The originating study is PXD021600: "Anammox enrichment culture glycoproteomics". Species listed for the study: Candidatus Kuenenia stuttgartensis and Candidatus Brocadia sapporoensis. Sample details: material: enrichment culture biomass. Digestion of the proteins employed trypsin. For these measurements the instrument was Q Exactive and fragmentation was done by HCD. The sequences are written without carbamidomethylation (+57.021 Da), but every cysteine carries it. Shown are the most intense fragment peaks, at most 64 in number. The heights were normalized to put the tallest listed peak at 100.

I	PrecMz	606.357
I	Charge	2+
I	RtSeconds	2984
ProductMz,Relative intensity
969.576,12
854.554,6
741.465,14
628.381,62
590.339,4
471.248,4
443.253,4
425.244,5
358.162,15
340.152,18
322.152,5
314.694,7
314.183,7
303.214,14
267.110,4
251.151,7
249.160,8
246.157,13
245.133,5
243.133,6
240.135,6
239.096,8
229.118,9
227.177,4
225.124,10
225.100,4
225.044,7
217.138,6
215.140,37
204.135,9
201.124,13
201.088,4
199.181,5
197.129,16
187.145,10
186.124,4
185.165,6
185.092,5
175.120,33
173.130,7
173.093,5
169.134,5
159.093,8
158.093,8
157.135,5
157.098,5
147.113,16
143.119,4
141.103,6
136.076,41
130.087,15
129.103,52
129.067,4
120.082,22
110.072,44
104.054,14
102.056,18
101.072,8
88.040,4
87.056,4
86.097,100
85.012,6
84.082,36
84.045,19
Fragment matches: 175.120 y1 | 303.214 y2 | 628.381 y5 | 314.694 y5(2+) | 741.465 y6 | 854.554 y7 | 969.576 y8 | 243.133 b2 | 358.162 b3 | 471.248 b4 | 158.093 y1-NH3 | 225.124 b2-H2O | 340.152 b3-H2O | 102.056 a1 | 215.140 a2 | 443.253 a4 | 169.134 int(PV-CO) | 197.129 int(PV) | 199.181 int(LL-CO) | 201.124 int(ID-CO) | 227.177 int(LL) | 229.118 int(ID) | 84.045 immonium E-H2O | 84.082 immonium K-NH3 | 86.097 immonium L/I | 88.040 immonium D
Matches:
1. EIDLLPVEKR (prob. 99%)
Mods: none | Monoisotopic mass: 1210.6921 Da | Share of listed intensity explained: 55% | Bonds covered: 6 of 9 | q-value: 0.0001 | Protein: Putative NAD(P) oxidoreductase, FAD-containing subunit (KsCSTR_46790, Q1PW50) | Location: 540-549 | Organism: Kuenenia stuttgartiensis | Order not fixed by the main ion series: E1-I2, P6-E8